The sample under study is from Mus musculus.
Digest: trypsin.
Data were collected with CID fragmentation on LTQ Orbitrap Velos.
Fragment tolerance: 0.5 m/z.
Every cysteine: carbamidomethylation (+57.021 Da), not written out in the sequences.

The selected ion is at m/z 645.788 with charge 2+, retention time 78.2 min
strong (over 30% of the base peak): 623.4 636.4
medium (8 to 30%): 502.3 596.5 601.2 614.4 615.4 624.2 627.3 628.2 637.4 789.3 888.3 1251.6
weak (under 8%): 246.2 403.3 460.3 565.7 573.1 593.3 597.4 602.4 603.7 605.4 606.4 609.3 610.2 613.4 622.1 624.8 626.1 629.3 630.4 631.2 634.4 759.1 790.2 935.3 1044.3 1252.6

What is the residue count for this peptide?
The peptide is 13 residues long.

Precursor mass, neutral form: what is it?
1289.561 Da, calculated as (m/z − 1.00728) × 2.

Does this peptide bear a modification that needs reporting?
Nope.

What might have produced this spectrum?
ADSEEEGAVELAA
Posterior probability: 0.99

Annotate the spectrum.
246.2 a3, 502.3 y5, 636.4 p-H2O++, 789.3 b8, 790.2 b8 isotope, 888.3 b9

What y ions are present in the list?
y5.

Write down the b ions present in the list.
b8 and b9.

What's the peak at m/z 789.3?
The peak at m/z 789.3 is the ion b8, which here means the first 8 residues (ADSEEEGA), charge 1+.